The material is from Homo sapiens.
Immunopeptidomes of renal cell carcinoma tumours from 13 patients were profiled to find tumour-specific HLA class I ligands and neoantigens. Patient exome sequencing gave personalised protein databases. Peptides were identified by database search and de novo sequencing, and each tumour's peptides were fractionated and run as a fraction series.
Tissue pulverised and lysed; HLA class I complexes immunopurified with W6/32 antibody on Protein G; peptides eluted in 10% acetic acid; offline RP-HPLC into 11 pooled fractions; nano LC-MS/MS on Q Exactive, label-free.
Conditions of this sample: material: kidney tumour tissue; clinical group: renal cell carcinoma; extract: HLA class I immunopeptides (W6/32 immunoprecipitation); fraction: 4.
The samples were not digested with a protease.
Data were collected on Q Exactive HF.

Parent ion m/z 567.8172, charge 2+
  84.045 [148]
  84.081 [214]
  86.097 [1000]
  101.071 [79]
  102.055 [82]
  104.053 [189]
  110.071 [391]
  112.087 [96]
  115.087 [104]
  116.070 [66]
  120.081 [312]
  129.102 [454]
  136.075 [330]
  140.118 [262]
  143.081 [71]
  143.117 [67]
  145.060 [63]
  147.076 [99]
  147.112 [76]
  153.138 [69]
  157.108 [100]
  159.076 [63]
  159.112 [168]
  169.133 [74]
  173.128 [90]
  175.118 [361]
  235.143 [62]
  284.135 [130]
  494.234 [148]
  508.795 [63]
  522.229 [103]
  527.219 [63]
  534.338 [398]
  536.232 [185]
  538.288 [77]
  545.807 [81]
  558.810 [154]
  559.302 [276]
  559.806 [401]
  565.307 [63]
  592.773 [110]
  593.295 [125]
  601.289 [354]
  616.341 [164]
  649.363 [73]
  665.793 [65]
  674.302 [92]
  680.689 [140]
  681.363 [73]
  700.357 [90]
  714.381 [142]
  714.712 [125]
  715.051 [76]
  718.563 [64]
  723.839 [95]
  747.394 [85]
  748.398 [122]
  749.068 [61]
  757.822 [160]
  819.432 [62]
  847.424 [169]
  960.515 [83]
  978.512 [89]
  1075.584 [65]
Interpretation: RTVEDVFLR (0.99)
Elemental formula: C50H83N15O15 | Theoretical neutral mass: 1133.6193 Da | Share of listed intensity explained: 39% | Organism: Homo sapiens | Precursor neutral mass: 1133.620 Da
Annotation:
  84.045 [148] (Imm-E-H2O)
  84.081 [214] (?)
  86.097 [1000] (Imm-L/I)
  101.071 [79] (?)
  102.055 [82] (Imm-E)
  104.053 [189] (?)
  110.071 [391] (?)
  112.087 [96] (Imm-R-NH3)
  115.087 [104] (?)
  116.070 [66] (?)
  120.081 [312] (Imm-F)
  129.102 [454] (?)
  136.075 [330] (?)
  140.118 [262] (?)
  143.081 [71] (?)
  143.117 [67] (?)
  145.060 [63] (?)
  147.076 [99] (?)
  147.112 [76] (?)
  153.138 [69] (?)
  157.108 [100] (y1-H2O)
  159.076 [63] (?)
  159.112 [168] (?)
  169.133 [74] (?)
  173.128 [90] (?)
  175.118 [361] (y1)
  235.143 [62] (?)
  284.135 [130] (?)
  494.234 [148] (?)
  508.795 [63] (?)
  522.229 [103] (?)
  527.219 [63] (?)
  534.338 [398] (y4)
  536.232 [185] (?)
  538.288 [77] (?)
  545.807 [81] (?)
  558.810 [154] (p-H2O++)
  559.302 [276] (p-NH3++)
  559.806 [401] (?)
  565.307 [63] (?)
  592.773 [110] (?)
  593.295 [125] (?)
  601.289 [354] (b5)
  616.341 [164] (?)
  649.363 [73] (y5)
  665.793 [65] (?)
  674.302 [92] (?)
  680.689 [140] (?)
  681.363 [73] (?)
  700.357 [90] (b6)
  714.381 [142] (?)
  714.712 [125] (?)
  715.051 [76] (?)
  718.563 [64] (?)
  723.839 [95] (?)
  747.394 [85] (?)
  748.398 [122] (?)
  749.068 [61] (?)
  757.822 [160] (?)
  819.432 [62] (a7)
  847.424 [169] (b7)
  960.515 [83] (b8)
  978.512 [89] (y8)
  1075.584 [65] (?)